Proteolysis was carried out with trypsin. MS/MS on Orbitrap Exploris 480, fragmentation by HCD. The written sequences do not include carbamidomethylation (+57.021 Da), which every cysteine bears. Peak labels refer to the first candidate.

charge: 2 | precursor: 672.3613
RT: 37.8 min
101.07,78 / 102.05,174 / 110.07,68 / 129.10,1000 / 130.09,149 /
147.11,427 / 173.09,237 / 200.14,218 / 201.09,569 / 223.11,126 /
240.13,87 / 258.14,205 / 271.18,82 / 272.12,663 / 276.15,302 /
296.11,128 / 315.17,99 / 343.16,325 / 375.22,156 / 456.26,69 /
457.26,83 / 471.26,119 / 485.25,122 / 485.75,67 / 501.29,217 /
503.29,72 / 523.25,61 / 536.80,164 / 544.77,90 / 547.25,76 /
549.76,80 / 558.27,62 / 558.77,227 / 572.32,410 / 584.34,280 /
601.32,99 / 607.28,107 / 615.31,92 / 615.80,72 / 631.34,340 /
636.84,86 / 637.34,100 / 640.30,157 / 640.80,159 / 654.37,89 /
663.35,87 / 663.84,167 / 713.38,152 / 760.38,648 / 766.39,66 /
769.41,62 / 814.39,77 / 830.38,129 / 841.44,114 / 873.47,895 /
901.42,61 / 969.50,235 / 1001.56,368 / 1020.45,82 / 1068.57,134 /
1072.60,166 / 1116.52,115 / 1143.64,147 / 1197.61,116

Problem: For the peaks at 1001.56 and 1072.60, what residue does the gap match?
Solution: The gap comes to 71.04. The residue that fits is alanine (A), residue mass 71.04.

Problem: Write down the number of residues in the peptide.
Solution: A total of 13 residues.

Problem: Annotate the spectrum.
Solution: 147.11 [y1] | 276.15 [y2] | 375.22 [y3] | 503.29 [y4] | 631.34 [y6] | 760.38 [y7] | 873.47 [y8] | 1001.56 [y9] | 501.29 [y9(2+)] | 1072.60 [y10] | 536.80 [y10(2+)] | 1143.64 [y11] | 572.32 [y11(2+)] | 636.84 [y12(2+)] | 201.09 [b2] | 272.12 [b3] | 343.16 [b4] | 471.26 [b5] | 584.34 [b6] | 713.38 [b7] | 841.44 [b9] | 969.50 [b10] | 1068.57 [b11] | 1197.61 [b12] | 129.10 [y1-H2O] | 130.09 [y1-NH3] | 258.14 [y2-H2O] | 173.09 [a2] | 315.17 [a4] | 663.84 [parent-NH3(2+)] | 200.14 [int(AK)] | 271.18 [int(AAK)] | 101.07 [imm(Q)] | 102.05 [imm(E)] | 637.34 [y12(2+) 13C]

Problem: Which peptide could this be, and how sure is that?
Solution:
* AEAAKIEGAQVEK (prob. 99%)

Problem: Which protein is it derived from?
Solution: OmpA family protein (DW712_00665, A0A414LKV0, Bacteroides intestinalis), residues 81 to 93; it is shared, with other genes numbering 2.

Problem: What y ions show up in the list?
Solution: y1, y2, y3, y4, y6, y7, y8, y9, y10, y11 and y12.

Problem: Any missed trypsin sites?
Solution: Count: 1. Location: after K5.